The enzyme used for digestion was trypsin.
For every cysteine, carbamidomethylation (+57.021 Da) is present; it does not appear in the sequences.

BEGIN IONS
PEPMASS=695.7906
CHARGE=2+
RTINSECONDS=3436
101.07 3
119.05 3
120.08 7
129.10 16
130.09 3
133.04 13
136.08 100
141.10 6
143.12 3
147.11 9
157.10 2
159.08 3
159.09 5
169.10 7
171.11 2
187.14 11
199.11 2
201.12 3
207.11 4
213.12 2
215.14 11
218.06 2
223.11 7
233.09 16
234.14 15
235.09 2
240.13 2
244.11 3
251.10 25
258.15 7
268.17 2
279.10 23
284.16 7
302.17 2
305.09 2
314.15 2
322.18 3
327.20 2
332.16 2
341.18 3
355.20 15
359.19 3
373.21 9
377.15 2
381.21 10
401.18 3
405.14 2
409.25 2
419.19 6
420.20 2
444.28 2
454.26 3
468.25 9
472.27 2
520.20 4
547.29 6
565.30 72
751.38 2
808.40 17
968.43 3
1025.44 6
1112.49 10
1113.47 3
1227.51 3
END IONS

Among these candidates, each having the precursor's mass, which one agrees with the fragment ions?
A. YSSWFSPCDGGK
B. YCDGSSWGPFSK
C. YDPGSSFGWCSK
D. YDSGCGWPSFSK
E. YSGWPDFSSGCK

Candidate D. b and y ions that find a matching peak: 3 for A, 5 for B, 6 for C, 12 for D and 3 for E.

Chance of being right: 99%
Peak annotations: imm F (120.08); y1-H2O (129.10); y1-NH3 (130.09); imm C(cam) (133.04); imm Y (136.08); y1 (147.11); imm W (159.09); internal GC (218.06); y2 (234.14); internal GW (244.11); a2 (251.10); b2 (279.10); internal SGC (305.09); internal PSF-H2O (314.15); internal PSF (332.16); y3 (381.21); b4-H2O (405.14); internal PSFS (419.19); y4 (468.25); y5-H2O (547.29); y5 (565.30); y6 (751.38); y7 (808.40); y8 (968.43); y9 (1025.44); y10 (1112.49); y11 (1227.51)